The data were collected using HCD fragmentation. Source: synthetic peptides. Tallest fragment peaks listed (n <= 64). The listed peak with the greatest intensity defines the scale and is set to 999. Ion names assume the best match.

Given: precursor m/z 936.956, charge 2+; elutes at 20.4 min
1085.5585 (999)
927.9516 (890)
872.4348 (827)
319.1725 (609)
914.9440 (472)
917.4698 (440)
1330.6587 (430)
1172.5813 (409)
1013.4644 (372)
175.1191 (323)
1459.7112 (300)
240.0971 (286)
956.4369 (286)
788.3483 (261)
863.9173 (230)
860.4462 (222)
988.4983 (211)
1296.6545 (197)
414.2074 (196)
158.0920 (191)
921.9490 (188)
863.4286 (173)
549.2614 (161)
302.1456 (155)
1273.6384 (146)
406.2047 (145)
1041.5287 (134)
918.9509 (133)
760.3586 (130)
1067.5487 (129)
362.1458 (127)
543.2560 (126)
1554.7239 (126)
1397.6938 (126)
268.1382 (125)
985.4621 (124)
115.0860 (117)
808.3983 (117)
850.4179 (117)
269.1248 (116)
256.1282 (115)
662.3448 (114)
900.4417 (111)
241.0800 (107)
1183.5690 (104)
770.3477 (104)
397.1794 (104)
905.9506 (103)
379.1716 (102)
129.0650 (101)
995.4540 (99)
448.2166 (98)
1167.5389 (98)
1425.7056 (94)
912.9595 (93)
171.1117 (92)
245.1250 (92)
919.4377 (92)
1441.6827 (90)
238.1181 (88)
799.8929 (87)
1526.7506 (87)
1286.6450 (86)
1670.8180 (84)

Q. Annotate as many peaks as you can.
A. 175.1191 y(1) +R, 319.1725 y(3) +GS, 448.2166 y(4) +E, 549.2614 y(5) +T, 662.3448 y(6) +L, 860.4462 y(8) +PT, 917.4698 y(9) +G, 988.4983 y(10) +A, 1085.5585 y(11) +P, 1172.5813 y(12) +S, 1273.6384 y(13) +T, 1330.6587 y(14) +G, 1459.7112 y(15) +E, 808.3983 y(16)^2+ +R, 872.4348 y(17)^2+ +Q, 414.2074 b(3) +EQR, 543.2560 b(4) +E, 788.3483 b(7) +GTS, 956.4369 b(9) +PA, 1013.4644 b(10) +G, 1425.7056 b(14), 1554.7239 b(15) +E, 158.0920 y(1)-NH3, 245.1250 y(2)-NH3, 302.1456 y(3)-NH3, 900.4417 y(9)-NH3, 1067.5487 y(11)-H2O, 1441.6827 y(15)-H2O, 799.8929 y(16)-NH3^2+, 863.4286 y(17)-H2O^2+, 863.9173 y(17)-NH3^2+, 240.0971 b(2)-H2O, 241.0800 b(2)-NH3, 397.1794 b(3)-NH3, 770.3477 b(7)-H2O, 995.4540 b(10)-H2O, 760.3586 a(7), 1397.6938 a(14), 1526.7506 a(15), 927.9516 p-H2O^2+, 129.0650 internal AG, 238.1181 internal SPA-H2O, 256.1282 internal SPA

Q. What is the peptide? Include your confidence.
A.
1) EQREGTSPAGPTLTEGSR	0.99

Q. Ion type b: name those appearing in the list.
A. b3, b4, b7, b9, b10, b14 and b15.

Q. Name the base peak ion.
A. The peak at m/z 1085.5585 is y(11): the last 11 residues (PAGPTLTEGSR), charge 1+.

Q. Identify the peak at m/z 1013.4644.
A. m/z 1013.4644: b(10), the first 10 residues (EQREGTSPAG), charge 1+.

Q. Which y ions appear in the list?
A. y1, y3, y4, y5, y6, y8, y9, y10, y11, y12, y13, y14, y15, y16 and y17.